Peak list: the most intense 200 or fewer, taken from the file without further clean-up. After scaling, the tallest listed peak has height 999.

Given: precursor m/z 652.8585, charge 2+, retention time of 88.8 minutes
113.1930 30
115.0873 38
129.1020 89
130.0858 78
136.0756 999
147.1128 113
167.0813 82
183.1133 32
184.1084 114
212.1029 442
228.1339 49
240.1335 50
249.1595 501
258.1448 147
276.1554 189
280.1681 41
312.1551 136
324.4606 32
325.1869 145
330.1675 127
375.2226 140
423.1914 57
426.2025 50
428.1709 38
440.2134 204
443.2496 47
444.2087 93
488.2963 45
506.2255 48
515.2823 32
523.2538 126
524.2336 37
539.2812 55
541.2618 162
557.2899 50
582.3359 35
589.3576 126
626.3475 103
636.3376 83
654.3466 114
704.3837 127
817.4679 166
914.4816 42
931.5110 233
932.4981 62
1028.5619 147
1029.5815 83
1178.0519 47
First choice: LYPNLDTLVEK 99%
PTMs: none; Molecular formula: C60H97N13O19; Calculated mass: 1303.7024 Da; Precursor mass error: +0.1 ppm; Share of listed intensity explained: 79%; Cleavages seen: 8 of 10; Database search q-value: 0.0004; Measured neutral mass: 1303.702 Da; Stretches of unproven order: L1-Y2, T7-L8
Explained peaks: y1-H2O (129.10) | y1-NH3 (130.09) | Imm-Y (136.08) | y1 (147.11) | int(PN-CO) (184.11) | int(PN) (212.10) | int(NL) (228.13) | a2 (249.16) | y2-H2O (258.14) | y2 (276.16) | int(LDT-H2O) (312.16) | int(PNL) (325.19) | int(LDT) (330.17) | y3 (375.22) | int(PNLD) (440.21) | int(LDTL) (443.25) | int(NLDT) (444.21) | int(PNLDT) (541.26) | y5 (589.36) | int(PNLDTL) (654.35) | y6 (704.38) | y7 (817.47) | y8-NH3 (914.48) | y8 (931.51) | y9 (1028.56)

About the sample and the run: Sample: Haloferax volcanii. Recorded for this sample: material: cytoplasmic extract, nickel affinity eluate; extract: His6-tag co-affinity isolation, tryptic digest. The digesting enzyme was trypsin. Note that the data were acquired on LTQ Orbitrap Velos with HCD fragmentation.